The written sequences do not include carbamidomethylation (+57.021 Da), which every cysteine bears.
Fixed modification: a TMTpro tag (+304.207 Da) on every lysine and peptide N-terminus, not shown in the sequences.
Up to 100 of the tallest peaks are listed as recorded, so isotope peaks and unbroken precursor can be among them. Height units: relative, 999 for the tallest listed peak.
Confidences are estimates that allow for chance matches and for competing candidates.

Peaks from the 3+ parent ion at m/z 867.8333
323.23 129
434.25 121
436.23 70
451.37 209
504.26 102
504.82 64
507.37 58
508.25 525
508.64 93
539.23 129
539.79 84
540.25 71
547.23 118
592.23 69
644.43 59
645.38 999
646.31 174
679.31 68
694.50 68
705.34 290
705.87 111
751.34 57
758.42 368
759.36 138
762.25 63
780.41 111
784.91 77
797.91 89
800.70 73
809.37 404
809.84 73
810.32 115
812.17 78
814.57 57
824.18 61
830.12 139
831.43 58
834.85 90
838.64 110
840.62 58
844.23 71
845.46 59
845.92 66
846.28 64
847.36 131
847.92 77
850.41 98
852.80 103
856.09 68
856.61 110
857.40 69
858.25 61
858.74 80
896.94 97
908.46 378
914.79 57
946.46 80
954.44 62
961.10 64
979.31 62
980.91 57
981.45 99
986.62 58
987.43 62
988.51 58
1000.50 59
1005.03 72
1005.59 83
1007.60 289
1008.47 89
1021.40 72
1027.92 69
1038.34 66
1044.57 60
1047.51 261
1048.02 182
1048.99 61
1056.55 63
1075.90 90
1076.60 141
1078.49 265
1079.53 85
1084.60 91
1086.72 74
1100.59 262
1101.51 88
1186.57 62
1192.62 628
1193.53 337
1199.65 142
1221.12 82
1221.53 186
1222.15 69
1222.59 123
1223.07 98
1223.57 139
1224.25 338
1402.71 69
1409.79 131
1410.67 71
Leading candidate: ELFDVVANPLVNDLIHGK
How sure: 0.99
Competing matches: none close
Mods: only the fixed ones; Share of listed intensity explained: 58%; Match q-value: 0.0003; Source protein: Kinesin-like protein KIF23 (KIF23, Q02241); Position in protein: 87-104; Species: Homo sapiens; Order not fixed by the main ion series: P9-L10
Marked peaks: 323.23 y3^2, 434.25 b1, 436.23 y5^2, 451.37 y1, 508.25 y2, 508.64 y11^3, 547.23 b2, 645.38 y3, 646.31 y3+i, 694.50 b3, 705.34 y10^2, 751.34 b11^2, 758.42 y4, 759.36 y4+i, 797.91 y12^2, 809.37 b4, 838.64 y13-H2O^2, 847.36 y13^2, 896.94 y14^2, 908.46 b5, 954.44 y15^2, 986.62 y6, 1007.60 b6, 1008.47 b6+i, 1047.51 b16^2, 1078.49 b7, 1079.53 b7+i, 1084.60 y17^2, 1100.59 y7, 1101.51 y7+i, 1192.62 b8, 1193.53 b8+i, 1199.65 y8, 1402.71 b10, 1409.79 y10, 1410.67 y10+i

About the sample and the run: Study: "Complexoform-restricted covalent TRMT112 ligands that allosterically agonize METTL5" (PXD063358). Source organism: Homo sapiens. The sample: strain: Ramos; material: cells; extract: streptavidin enrichment of probe-labelled proteins (protein-directed ABPP); method: TMT multiplex, MS3, Orbitrap; multiplexed conditions: DMSO or competitors FWG-1A, FWG-1B, FWG-2A, FWG-2B (50 µM, 3 h) followed by alkyne probes FWG-3A, FWG-3B, FWG-4A, FWG-4B (10 µM, 1 h); fraction: 09. Enzyme: trypsin. For these spectra the fragmentation method was CID. The fragment scans are low resolution (about ±0.5 m/z).